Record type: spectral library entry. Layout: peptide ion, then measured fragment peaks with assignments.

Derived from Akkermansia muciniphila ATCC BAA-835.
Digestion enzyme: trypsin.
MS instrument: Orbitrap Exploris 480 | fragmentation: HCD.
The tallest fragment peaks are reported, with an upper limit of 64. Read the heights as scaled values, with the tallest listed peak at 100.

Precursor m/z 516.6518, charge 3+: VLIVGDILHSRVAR
	[101.071,4.72]
	[104.053,9.13]
	[110.071,11.70] [imm H]
	[112.087,5.07] [imm R-NH3]
	[115.087,6.80]
	[120.081,6.48]
	[129.102,26.01]
	[136.076,44.73]
	[141.102,3.56]
	[147.113,4.65]
	[158.092,3.05] [y1-NH3]
	[159.092,4.34]
	[169.097,2.95]
	[169.134,5.45]
	[172.115,3.66]
	[175.119,25.53] [y1]
	[185.165,35.72] [a2]
	[197.129,5.69]
	[199.180,4.27]
	[200.103,3.71]
	[209.092,4.73]
	[212.139,4.07]
	[213.159,29.12] [b2]
	[217.137,13.01]
	[221.129,3.51]
	[226.119,3.22]
	[230.149,4.11]
	[235.119,4.17]
	[245.132,6.31]
	[255.145,100.00]
	[272.172,33.00]
	[288.203,7.54]
	[326.244,5.22] [b3]
	[368.228,3.95]
	[453.721,9.94]
	[476.296,30.95] [y8++]
	[498.290,8.50]
	[499.275,13.68]
	[507.259,7.19]
	[508.273,5.27]
	[521.258,3.45]
	[531.645,3.32]
	[531.981,4.46]
	[533.807,3.71] [y9++]
	[535.263,3.17]
	[553.807,4.40] [y10-NH3++]
	[562.321,50.96] [y10++]
	[603.348,6.38]
	[611.855,75.76] [y11++]
	[638.344,3.12]
	[649.866,4.30]
	[650.353,3.04]
	[659.884,5.95] [y12-NH3++]
	[660.397,5.48]
	[668.396,89.50] [y12++]
	[702.888,4.18]
	[708.395,3.82] [y6-NH3]
	[710.315,3.25]
	[724.938,14.52] [y13++]
	[748.440,4.18]
	[788.512,6.75]
	[873.383,4.31]
	[906.433,4.59]
	[960.486,3.79]
Confidence in the match: firm

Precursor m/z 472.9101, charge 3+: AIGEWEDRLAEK
	[102.055,2.99] [imm E]
	[129.102,7.89] [y1-H2O]
	[130.086,7.29] [y1-NH3]
	[141.065,3.56]
	[147.113,13.01] [y1]
	[157.121,1.44]
	[157.133,72.51] [a2]
	[159.076,8.02] [internal-GE-CO]
	[159.092,17.11] [imm W]
	[159.111,1.47]
	[170.060,1.25]
	[173.128,1.32]
	[185.128,12.40] [b2]
	[187.070,5.76] [internal-GE]
	[240.134,1.49]
	[242.149,1.34] [b3]
	[258.144,6.46] [y2-H2O]
	[276.156,3.98] [y2]
	[347.193,2.91] [y3]
	[366.204,1.74] [y6++]
	[373.151,2.34] [internal-GEW]
	[376.150,1.57]
	[430.727,1.84] [y7++]
	[452.557,2.20]
	[460.276,1.56] [y4]
	[479.223,1.24] [b8++]
	[515.253,4.91] [y8-NH3++]
	[516.240,7.04]
	[523.767,27.64] [y8++]
	[557.264,1.91]
	[579.284,3.55] [y9-H2O++]
	[585.302,2.10]
	[588.291,5.56] [y9++]
	[598.789,1.59]
	[607.792,3.36] [y10-H2O++]
	[616.380,5.27] [y5]
	[616.799,100.00] [y10++]
	[656.328,1.41]
	[673.344,4.78] [y11++]
	[673.836,2.78]
	[713.398,1.25] [y6-H2O]
	[714.352,3.02]
	[731.403,8.95] [y6]
	[732.396,2.40]
	[771.367,3.93]
	[773.315,2.88]
	[842.442,2.90] [y7-H2O]
	[843.431,2.63]
	[858.407,1.49]
	[860.448,14.47] [y7]
	[886.397,2.87]
	[900.416,5.55]
	[901.431,1.68]
	[918.441,1.38]
	[929.446,3.26] [a8]
	[934.433,2.69]
	[957.442,9.86] [b8]
	[1028.520,1.52] [y8-H2O]
	[1029.496,1.89] [y8-NH3]
	[1031.473,3.83]
	[1046.524,12.65] [y8]
	[1058.486,3.21]
	[1086.486,15.80]
	[1104.491,3.92]
Confidence in the match: firm

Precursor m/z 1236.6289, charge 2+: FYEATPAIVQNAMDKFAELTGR
	[120.081,7.49] [imm F]
	[129.102,19.95]
	[136.077,5.52] [imm Y]
	[169.098,5.59] [internal-PA]
	[175.119,6.42] [y1]
	[244.165,12.18]
	[283.142,16.48] [a2]
	[284.122,5.60]
	[302.144,5.39]
	[311.138,16.55] [b2]
	[330.134,6.11]
	[333.189,7.25] [y3]
	[364.152,9.09] [internal-YEA]
	[440.182,18.16] [b3]
	[446.274,8.84] [y4]
	[511.214,13.82] [b4]
	[532.242,6.23]
	[567.250,6.24]
	[575.315,5.32] [y5]
	[584.277,8.21]
	[594.254,12.23] [b5-H2O]
	[612.268,15.49] [b5]
	[646.345,11.88] [y6]
	[780.371,7.86]
	[790.395,8.58] [y14++]
	[793.423,11.42] [y7]
	[851.465,5.26]
	[875.434,5.93] [b8-H2O]
	[893.446,6.00] [b8]
	[921.517,20.45] [y8]
	[922.495,13.86]
	[930.985,100.00] [y17++]
	[981.511,17.53] [y18++]
	[981.999,13.06]
	[1017.032,10.66] [y19++]
	[1036.543,7.58] [y9]
	[1081.552,5.45] [y20++]
	[1082.038,7.63]
	[1129.579,8.90]
	[1163.094,6.39] [y21++]
	[1167.566,12.44]
	[1169.624,5.95]
	[1190.578,5.21]
	[1193.604,10.91]
	[1214.644,5.86]
	[1219.596,5.78]
	[1225.639,5.20]
	[1227.609,32.40] [prec-H2O++]
	[1228.642,11.08]
	[1231.610,5.25]
	[1232.362,5.81]
	[1232.923,6.66]
	[1238.612,18.00] [y11]
	[1290.650,5.29]
	[1352.662,21.75] [y12]
	[1414.777,5.73]
	[1415.761,7.45]
	[1452.759,6.76]
	[1463.691,7.23] [y13-NH3]
	[1480.725,25.65] [y13]
	[1579.798,31.08] [y14]
	[1692.881,5.44] [y15]
	[1693.843,6.00]
	[1860.967,38.06] [y17]
Confidence in the match: good

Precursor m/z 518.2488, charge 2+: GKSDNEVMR
	[110.071,3.85]
	[122.071,1.21]
	[129.102,66.70]
	[139.086,1.53]
	[141.102,2.92]
	[147.113,1.25]
	[150.067,1.38]
	[158.093,1.26] [y1-NH3]
	[167.093,5.46]
	[168.113,2.07] [b2-H2O]
	[169.097,5.47] [b2-NH3]
	[171.112,1.38]
	[175.119,6.87] [y1]
	[178.061,2.87]
	[186.124,24.60] [b2]
	[193.097,2.44]
	[195.088,9.05]
	[218.150,1.62]
	[244.131,1.16]
	[247.111,1.45]
	[255.143,2.28] [b3-H2O]
	[273.155,2.51] [b3]
	[306.160,3.62] [y2]
	[388.183,2.47] [b4]
	[405.229,6.40] [y3]
	[446.151,2.20] [internal-SDNE]
	[466.199,1.84]
	[478.216,1.53]
	[481.222,1.74] [y8-NH3++]
	[489.739,9.19] [y8++]
	[492.215,2.48]
	[494.725,1.57]
	[499.574,3.64]
	[499.902,1.75]
	[500.262,4.16]
	[500.727,3.18]
	[506.898,2.01]
	[507.235,1.61]
	[509.241,12.10] [prec-H2O++]
	[510.233,1.29]
	[534.274,4.83] [y4]
	[545.219,1.90]
	[557.272,1.26]
	[598.797,6.06]
	[614.803,2.42]
	[615.297,2.25]
	[631.279,2.13]
	[632.302,1.61]
	[648.314,20.20] [y5]
	[649.305,3.20]
	[671.803,2.53]
	[680.323,27.66]
	[703.338,2.03]
	[746.309,1.27] [y6-NH3]
	[763.341,19.71] [y6]
	[769.432,1.33]
	[817.378,1.38]
	[818.361,1.90]
	[832.364,8.48] [y7-H2O]
	[833.351,4.35] [y7-NH3]
	[850.372,100.00] [y7]
	[850.553,1.83]
	[874.357,1.13]
	[941.409,3.70]
Confidence in the match: firm

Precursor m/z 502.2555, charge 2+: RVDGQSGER
	[102.055,6.52] [imm E]
	[112.087,5.17] [imm R-NH3]
	[115.087,5.21]
	[129.102,57.39]
	[130.086,6.92]
	[147.113,25.71]
	[157.096,8.32]
	[158.092,8.15] [y1-NH3]
	[169.133,7.18]
	[175.102,4.69]
	[175.119,40.95] [y1]
	[183.112,4.76]
	[186.123,10.74]
	[197.128,7.86]
	[204.134,73.76]
	[228.134,54.73]
	[238.117,6.74]
	[239.121,9.09]
	[243.108,7.43]
	[257.130,5.39]
	[271.175,9.76]
	[275.172,91.38]
	[275.208,7.89]
	[276.210,8.40]
	[283.140,4.64]
	[285.157,6.89]
	[299.171,28.95]
	[311.171,9.79]
	[318.177,17.72]
	[328.200,20.27]
	[343.234,29.69]
	[344.187,4.79]
	[344.237,89.20]
	[346.209,58.14]
	[354.176,5.79] [b3-NH3]
	[356.195,31.33]
	[357.175,4.69]
	[370.229,5.87]
	[371.196,22.57]
	[372.189,9.92]
	[374.201,7.48]
	[389.214,28.63]
	[395.201,4.92]
	[400.179,10.72]
	[437.260,5.86]
	[445.277,5.15]
	[458.275,11.06]
	[460.305,5.12]
	[467.258,12.46]
	[472.724,4.81]
	[484.301,100.00]
	[485.273,25.26]
	[493.249,11.42] [prec-H2O++]
	[493.649,6.27]
	[493.735,76.36] [prec-NH3++]
	[556.287,6.56] [b5]
	[633.294,35.86] [y6]
	[643.321,5.32] [b6]
	[700.326,5.27] [b7]
	[748.318,11.48] [y7]
	[801.386,5.52] [a8]
	[829.386,16.38] [b8]
	[847.390,17.61] [y8]
	[944.449,11.18]
Confidence in the match: good